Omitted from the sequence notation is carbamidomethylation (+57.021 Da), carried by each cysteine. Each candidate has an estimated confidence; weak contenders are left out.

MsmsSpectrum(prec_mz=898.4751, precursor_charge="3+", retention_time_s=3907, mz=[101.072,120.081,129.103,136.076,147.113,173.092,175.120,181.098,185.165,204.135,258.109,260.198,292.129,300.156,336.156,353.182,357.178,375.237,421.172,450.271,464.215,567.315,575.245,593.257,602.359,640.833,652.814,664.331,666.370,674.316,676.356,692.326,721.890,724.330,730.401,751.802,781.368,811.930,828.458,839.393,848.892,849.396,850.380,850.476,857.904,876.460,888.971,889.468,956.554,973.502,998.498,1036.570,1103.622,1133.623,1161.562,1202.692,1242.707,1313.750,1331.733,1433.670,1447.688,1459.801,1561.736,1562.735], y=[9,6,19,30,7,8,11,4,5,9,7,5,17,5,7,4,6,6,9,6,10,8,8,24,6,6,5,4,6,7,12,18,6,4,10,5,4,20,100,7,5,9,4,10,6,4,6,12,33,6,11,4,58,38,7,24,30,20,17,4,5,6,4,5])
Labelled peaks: 175.120 -> y1 +R; 375.237 -> y3 +SL; 602.359 -> y5 +NI; 828.458 -> y7 +PE; 956.554 -> y8 +K; 1103.622 -> y9 +F; 1202.692 -> y10 +V; 1331.733 -> y11 +E; 666.370 -> y11 2+; 1459.801 -> y12 +Q; 730.401 -> y12 2+; 811.930 -> y13 2+ +Y; 721.890 -> y12-NH3 2+; 888.971 -> y15-H2O 2+; 889.468 -> y15-NH3 2+; 173.092 -> int(TA); 258.109 -> int(QE); 292.129 -> int(YQ); 336.156 -> int(TAY); 357.178 -> int(QEV); 421.172 -> int(YQE); 464.215 -> int(TAYQ); 101.072 -> immonium Q; 120.081 -> immonium F; 136.076 -> immonium Y
Proposed peptide: (+42.01)-DLILCNKTAYQEVFKPENISLR
Chance of being right: 90%
Mods: acetylation on the N-terminus | Elemental formula: C120H193N31O37S | Monoisotopic mass: 2692.3894 Da | Share of listed intensity explained: 55% | Bond coverage: 10 of 21 | Protein's organism: Homo sapiens

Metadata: The material is from Homo sapiens. Sample conditions: material: bladder tissue; method: LC-MS/MS, Q Exactive HF. The spectra were recorded with HCD fragmentation.